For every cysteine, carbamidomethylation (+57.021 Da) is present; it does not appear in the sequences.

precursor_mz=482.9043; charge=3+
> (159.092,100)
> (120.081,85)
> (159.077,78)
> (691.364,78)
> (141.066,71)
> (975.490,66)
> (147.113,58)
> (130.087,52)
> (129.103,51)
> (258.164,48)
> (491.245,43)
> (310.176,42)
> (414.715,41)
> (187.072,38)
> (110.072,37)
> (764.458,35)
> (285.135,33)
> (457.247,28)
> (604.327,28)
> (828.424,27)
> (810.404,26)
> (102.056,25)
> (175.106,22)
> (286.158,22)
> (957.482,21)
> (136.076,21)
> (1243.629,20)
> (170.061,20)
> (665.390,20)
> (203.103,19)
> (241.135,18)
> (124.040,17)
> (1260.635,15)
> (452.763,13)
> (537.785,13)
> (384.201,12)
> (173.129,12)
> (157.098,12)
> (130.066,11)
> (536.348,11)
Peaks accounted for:
147.113  y(1)
491.245  y(5)
604.327  y(6)
691.364  y(7)
828.424  y(8)
414.715  y(8)(2+)
975.490  y(9)
537.785  y(10)(2+)
1260.635  y(11)
187.072  b(2)
129.103  y(1)-H2O
130.087  y(1)-NH3
130.066  y(2)-NH3(2+)
810.404  y(8)-H2O
957.482  y(9)-H2O
159.077  a(2)
285.135  internal-FH
286.158  internal-WV
384.201  internal-VFH
102.056  imm E
110.072  imm H
120.081  imm F
159.092  imm W
Possible sequences:
  GEWVFHSIGGTT(+27.99)K | low
  GEWVFHSIGGT(+27.99)TK | low
The doubt is over which residue is modified.
Protein match: Biotin carboxylase (SMACR_09567, A0A8S8ZG96)
Location: 1483-1495

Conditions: The sample was prepared from Sordaria macrospora. The protease used was trypsin. Acquisition instrument: Q Exactive HF. These are deconvoluted peaks, so an ion of higher charge, the precursor included, can appear at its 1+ m/z.